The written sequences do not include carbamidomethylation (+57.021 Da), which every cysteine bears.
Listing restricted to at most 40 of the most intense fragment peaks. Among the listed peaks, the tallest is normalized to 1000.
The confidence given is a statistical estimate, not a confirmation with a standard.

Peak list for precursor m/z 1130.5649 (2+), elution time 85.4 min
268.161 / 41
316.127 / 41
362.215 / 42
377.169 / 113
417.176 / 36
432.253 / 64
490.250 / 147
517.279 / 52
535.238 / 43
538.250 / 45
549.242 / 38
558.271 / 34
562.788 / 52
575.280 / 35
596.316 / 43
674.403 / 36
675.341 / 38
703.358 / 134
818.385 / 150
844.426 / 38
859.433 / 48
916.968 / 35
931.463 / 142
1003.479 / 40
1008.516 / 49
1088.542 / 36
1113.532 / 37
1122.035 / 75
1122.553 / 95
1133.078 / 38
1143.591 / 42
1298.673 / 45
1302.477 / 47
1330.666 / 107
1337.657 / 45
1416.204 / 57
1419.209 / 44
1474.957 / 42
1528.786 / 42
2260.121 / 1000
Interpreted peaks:
- y3, 377.17
- y4, 490.25
- b6, 575.28
- y6, 703.36
- y7, 818.39
- y8, 931.46
- parent-NH3++, 1122.04
- y11, 1330.67
- parent, 2260.12
Top hit: GALFADAGNIWNVLDNVIDDK
Confidence: 90%
Also possible: none found
Molecular formula: C101H154N26O33 | Calculated mass: 2259.1172 Da | Matched intensity: 58% | Backbone bonds with an ion: 7 of 20 | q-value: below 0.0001 | Species: Flavobacterium johnsoniae | Neutral mass: 2259.115 Da | Residues the ladder does not order: G1-D6, A7-I10, W11-V13, N16-V17, D19-K21

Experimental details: The material is from Flavobacterium johnsoniae. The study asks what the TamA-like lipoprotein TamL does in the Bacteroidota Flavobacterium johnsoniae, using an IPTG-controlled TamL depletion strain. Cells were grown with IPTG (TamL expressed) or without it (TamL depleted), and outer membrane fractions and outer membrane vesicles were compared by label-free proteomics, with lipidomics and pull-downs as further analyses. Sample details: medium: CYE medium. Proteolytic enzyme: trypsin. Acquisition was done on timsTOF Pro.